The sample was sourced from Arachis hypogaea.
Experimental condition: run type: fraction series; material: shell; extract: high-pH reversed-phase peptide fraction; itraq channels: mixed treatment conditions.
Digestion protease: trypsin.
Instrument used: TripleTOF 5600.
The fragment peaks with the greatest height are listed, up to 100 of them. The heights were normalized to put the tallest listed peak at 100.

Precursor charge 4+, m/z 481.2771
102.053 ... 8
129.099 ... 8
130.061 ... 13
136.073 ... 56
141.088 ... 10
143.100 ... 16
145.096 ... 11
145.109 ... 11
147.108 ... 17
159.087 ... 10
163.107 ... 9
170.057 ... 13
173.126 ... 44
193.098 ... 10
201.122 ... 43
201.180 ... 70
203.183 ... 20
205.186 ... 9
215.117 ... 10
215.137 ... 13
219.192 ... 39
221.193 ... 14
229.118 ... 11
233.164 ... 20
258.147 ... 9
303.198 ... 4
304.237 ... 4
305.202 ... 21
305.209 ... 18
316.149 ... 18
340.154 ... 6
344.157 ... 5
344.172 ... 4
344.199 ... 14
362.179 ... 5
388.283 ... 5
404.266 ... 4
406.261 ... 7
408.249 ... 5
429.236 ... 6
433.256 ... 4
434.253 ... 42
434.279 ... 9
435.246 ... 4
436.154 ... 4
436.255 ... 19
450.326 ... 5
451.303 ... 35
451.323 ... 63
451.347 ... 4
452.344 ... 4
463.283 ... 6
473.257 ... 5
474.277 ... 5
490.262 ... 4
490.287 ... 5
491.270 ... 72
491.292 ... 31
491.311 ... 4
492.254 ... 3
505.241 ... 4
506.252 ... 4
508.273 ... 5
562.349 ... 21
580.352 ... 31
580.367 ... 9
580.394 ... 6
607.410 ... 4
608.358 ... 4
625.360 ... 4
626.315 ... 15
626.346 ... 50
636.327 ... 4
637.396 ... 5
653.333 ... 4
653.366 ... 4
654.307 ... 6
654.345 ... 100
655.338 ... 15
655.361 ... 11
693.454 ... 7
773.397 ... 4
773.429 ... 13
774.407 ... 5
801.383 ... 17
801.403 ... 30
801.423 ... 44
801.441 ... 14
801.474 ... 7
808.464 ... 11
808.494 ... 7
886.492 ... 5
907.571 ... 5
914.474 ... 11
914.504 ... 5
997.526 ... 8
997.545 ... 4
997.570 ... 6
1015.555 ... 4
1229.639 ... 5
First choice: [+304.2054]-EGYFITVDIEK[+304.2054] (confidence 99%)
Mods: an iTRAQ 8-plex tag on the N-terminus and an iTRAQ 8-plex tag on K11
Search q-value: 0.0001
Measured neutral mass: 1921.079 Da
Order not shown by the fragments: none
Marked peaks: 451.323: y_1 +K[+304.2054] | 580.367: y_2 +E | 693.454: y_3 +I | 808.464: y_4 +D | 434.253: b_1 +[+304.2054]-E | 491.270: b_2 +G | 654.345: b_3 +Y | 801.403: b_4 +F | 914.504: b_5 +I | 1015.555: b_6 +T | 1229.639: b_8 +VD | 562.349: y_2-H2O | 636.327: b_3-H2O | 997.526: b_6-H2O | 406.261: a_1 | 463.283: a_2 | 626.346: a_3 | 429.236: int. ITVD | 136.073: imm. Y